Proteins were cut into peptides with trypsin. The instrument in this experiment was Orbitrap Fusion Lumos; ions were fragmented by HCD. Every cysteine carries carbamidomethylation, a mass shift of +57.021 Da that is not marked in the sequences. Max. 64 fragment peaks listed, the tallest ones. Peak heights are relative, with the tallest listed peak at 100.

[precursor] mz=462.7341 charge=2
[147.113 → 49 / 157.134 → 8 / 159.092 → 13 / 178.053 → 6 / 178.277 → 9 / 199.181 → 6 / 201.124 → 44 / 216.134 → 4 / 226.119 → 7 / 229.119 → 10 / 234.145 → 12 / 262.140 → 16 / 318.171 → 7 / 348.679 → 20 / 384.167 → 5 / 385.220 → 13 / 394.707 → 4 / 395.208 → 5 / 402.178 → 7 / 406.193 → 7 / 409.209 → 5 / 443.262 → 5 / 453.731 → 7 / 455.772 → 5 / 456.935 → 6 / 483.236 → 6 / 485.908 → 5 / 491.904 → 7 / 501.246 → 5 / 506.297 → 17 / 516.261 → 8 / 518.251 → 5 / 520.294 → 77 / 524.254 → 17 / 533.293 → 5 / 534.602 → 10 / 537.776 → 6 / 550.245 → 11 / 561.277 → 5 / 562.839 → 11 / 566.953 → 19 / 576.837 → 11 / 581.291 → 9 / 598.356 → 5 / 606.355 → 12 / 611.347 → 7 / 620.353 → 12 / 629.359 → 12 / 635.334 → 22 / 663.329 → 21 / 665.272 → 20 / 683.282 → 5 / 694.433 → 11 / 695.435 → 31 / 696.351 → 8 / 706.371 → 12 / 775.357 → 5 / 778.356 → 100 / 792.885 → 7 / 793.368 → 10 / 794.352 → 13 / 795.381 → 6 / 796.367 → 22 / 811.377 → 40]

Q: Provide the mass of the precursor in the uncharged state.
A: Applying (m/z − 1.00728) × 2 yields 923.454 Da.

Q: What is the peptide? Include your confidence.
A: {"IDRMFDK": "98%"}

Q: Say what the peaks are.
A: 778.36 b6 | 147.11 y1 | 201.12 a2 | 811.38 y6 | 635.33 a5 | 663.33 b5 | 348.68 y5 2+ | 262.14 y2 | 385.22 b3 | 794.35 y6-NH3 | 550.25 DRMF internal | 229.12 b2 | 793.37 y6-H2O | 516.26 b4 | 696.35 y5 | 453.73 parent-H2O 2+ | 406.19 y6 2+ | 409.21 y3

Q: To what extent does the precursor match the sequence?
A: The calculated value is m/z 462.7340, and the resulting error is +0.2 ppm.